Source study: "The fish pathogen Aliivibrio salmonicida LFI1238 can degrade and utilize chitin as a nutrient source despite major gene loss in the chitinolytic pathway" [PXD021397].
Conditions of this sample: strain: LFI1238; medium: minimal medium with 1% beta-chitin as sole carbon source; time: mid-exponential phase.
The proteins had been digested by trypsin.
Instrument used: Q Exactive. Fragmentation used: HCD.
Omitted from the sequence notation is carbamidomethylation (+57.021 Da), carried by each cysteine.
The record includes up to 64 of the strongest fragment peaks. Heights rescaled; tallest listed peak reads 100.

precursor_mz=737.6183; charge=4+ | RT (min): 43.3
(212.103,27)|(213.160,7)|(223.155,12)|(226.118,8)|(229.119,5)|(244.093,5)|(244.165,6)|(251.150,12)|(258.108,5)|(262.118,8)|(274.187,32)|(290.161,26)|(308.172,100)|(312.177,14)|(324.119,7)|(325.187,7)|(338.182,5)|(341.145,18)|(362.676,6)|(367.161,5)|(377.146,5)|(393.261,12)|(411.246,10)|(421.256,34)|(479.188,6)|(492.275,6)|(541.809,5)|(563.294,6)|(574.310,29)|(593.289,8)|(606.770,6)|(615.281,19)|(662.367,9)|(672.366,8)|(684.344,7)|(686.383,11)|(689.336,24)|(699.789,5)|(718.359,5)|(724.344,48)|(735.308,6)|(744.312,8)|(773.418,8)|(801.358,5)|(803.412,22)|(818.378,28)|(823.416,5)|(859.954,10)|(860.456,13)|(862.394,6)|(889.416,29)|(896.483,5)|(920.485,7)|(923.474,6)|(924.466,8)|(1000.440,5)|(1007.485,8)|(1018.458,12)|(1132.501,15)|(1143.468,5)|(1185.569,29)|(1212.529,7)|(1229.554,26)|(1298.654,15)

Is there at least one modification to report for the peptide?
None to report.

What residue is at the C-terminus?
That is arginine (R).

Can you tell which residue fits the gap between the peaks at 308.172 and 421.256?
Spacing 113.084 -> leucine or isoleucine (L/I), residue mass 113.084.

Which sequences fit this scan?
1. GLHIPQVTHVFNFDLPNEAEDYVHR (0.99)

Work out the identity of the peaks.
internal-PN 212.10, internal-LH-CO 223.16, internal-PQ 226.12, internal-DL 229.12, internal-NE 244.09, internal-LH 251.15, internal-FN 262.12, b3-H2O 290.16, b3 308.17, y2 312.18, internal-PQV 325.19, internal-VTH 338.18, internal-PNE 341.15, internal-NFD 377.15, a4 393.26, y3 411.25, b4 421.26, b9++ 492.28, b10++ 541.81, internal-PQVTH 563.29, y4 574.31, y10-NH3++ 606.77, y10++ 615.28, internal-PQVTHV 662.37, b12++ 672.37, y5 689.34, y6-NH3 801.36, b14++ 803.41, y6 818.38, b15++ 859.95, b15++ M+1 860.46, y7 889.42, y8-H2O 1000.44, y8 1018.46, y9 1132.50, y10-NH3 1212.53, y10 1229.55

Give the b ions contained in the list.
b3, b4, b9, b10, b12, b14 and b15.

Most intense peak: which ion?
m/z 308.172 = b3; the first 3 residues (GLH), charge 1+.